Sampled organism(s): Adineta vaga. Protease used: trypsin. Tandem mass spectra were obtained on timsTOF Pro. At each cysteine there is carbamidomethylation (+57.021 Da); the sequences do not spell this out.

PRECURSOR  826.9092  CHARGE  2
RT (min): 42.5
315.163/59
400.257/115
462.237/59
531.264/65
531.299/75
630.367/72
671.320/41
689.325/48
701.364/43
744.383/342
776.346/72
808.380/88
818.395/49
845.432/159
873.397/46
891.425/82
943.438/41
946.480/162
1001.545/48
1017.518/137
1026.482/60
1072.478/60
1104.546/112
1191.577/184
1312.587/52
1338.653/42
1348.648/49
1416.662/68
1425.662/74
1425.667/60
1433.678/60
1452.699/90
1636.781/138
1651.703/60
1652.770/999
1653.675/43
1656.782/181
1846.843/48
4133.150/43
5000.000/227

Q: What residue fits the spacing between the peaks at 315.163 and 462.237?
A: Between the peaks lies a gap of 147.074, matching phenylalanine (F), for which the residue mass is 147.068.

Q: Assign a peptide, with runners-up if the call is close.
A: TVNFSSATTPNMVQR (0.99)

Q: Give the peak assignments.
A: 315.163 -> b3; 462.237 -> b4; 531.264 -> b5-H2O; 689.325 -> b7-H2O; 744.383 -> y6; 808.380 -> b8; 818.395 -> p-NH3++; 845.432 -> y7; 891.425 -> b9-H2O; 946.480 -> y8; 1017.518 -> y9; 1104.546 -> y10; 1191.577 -> y11; 1338.653 -> y12; 1452.699 -> y13

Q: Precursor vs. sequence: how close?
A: The expected m/z is 826.9067, making the error +3.0 ppm.

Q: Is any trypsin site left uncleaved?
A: None present.

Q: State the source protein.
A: AAA+ ATPase domain-containing protein (EDS130_LOCUS21941, A0A814RSU4, Adineta ricciae), residues 2745 to 2759 (not unique: other genes encoding it, 9).

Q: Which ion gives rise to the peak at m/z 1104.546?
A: m/z 1104.546, ion y10, the last 10 residues (SATTPNMVQR), charge 1+.